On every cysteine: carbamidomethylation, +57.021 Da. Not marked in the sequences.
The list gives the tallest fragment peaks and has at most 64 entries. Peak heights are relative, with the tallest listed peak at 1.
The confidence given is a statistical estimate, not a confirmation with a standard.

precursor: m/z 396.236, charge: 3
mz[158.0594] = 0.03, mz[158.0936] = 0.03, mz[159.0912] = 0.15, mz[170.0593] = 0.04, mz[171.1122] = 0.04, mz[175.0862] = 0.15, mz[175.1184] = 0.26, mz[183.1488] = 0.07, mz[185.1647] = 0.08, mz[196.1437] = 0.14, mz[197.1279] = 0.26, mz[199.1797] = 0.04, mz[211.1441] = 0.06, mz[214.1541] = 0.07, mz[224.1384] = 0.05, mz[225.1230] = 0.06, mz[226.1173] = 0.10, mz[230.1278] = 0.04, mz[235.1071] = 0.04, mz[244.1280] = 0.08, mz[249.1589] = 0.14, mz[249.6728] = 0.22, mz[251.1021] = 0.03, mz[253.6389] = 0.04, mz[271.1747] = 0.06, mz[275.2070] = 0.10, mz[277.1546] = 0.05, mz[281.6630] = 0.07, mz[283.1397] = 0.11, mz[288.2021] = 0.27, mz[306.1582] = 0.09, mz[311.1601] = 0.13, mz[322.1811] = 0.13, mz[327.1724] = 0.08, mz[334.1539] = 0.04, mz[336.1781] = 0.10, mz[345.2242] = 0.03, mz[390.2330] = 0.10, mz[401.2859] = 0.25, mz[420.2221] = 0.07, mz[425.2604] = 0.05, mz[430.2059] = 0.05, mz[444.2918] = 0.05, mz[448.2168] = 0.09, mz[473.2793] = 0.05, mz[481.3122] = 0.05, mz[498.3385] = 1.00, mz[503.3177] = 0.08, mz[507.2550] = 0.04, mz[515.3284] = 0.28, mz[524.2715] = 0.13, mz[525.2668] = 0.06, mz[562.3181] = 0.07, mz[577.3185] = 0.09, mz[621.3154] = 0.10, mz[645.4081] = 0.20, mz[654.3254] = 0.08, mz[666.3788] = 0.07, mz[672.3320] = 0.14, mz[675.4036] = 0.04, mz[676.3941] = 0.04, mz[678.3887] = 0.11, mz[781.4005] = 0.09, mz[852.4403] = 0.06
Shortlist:
  QLGDKFPIIR, 99%
Modified residues: none
Calculated mass: 1185.6870 Da
Share of listed intensity explained: 48%
Cleavages seen: 6 of 9
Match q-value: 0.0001
Precursor neutral mass: 1185.686 Da
Peak identities: 158.0936 y1-NH3, 171.1122 int LG, 175.1184 y1, 183.1488 int PI-CO, 211.1441 int PI, 214.1541 a2, 224.1384 b2-H2O, 225.1230 b2-NH3, 244.1280 int DK, 249.6728 y4++, 271.1747 a3, 288.2021 y2, 336.1781 b6-H2O++, 390.2330 prec-H2O+++, 401.2859 y3, 448.2168 int GDKF, 473.2793 y8++, 481.3122 y4-NH3, 498.3385 y4, 525.2668 b5-NH3, 645.4081 y5, 672.3320 b6-NH3

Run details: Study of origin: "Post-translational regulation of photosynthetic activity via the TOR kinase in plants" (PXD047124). The material is from Nicotiana benthamiana. The sample: material: leaf; treatment: biotin labelling; extract: streptavidin enrichment of biotinylated proteins. Enzyme used for proteolysis: trypsin. Which instrument and fragmentation? Q Exactive and HCD.